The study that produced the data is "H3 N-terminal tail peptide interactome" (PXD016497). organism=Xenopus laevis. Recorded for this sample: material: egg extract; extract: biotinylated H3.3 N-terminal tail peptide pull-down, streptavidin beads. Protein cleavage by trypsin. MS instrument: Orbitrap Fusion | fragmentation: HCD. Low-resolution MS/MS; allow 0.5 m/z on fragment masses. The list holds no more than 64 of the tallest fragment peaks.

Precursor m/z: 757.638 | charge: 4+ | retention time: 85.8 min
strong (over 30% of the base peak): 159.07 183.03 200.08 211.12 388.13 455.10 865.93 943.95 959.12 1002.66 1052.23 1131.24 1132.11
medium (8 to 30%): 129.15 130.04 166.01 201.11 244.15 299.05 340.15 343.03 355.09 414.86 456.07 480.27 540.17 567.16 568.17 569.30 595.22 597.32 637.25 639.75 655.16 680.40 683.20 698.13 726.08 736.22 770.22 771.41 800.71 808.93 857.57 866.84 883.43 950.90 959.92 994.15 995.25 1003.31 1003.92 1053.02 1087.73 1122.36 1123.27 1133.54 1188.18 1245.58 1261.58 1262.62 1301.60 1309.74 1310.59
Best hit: AQPIEDISAVSWNQQVQHILSSAHPSGK
Match confidence: 99%
PTMs: none | Monoisotopic mass: 3026.5210 Da | Explained intensity: 49% | Bond coverage: 16 of 27 | Order not shown by the fragments: A1-Q2, P3-I4, D6-I7, Q14-V16, H18-I19, S22-H24, P25-K28
Fragment matches: [(388.13, "y4"), (683.20, "y7"), (770.22, "y8"), (883.43, "y9"), (1133.54, "y11"), (1261.58, "y12"), (808.93, "y15^2+"), (865.93, "y16^2+"), (959.12, "y17^2+"), (639.75, "y17^3+"), (1002.66, "y18^2+"), (1052.23, "y19^2+"), (1087.73, "y20^2+"), (1131.24, "y21^2+"), (1245.58, "y23^2+"), (1309.74, "y24^2+"), (200.08, "b2"), (183.03, "b2-NH3"), (637.25, "b6-NH3"), (159.07, "Imm-W"), (771.41, "y8 13C"), (1262.62, "y12 13C")]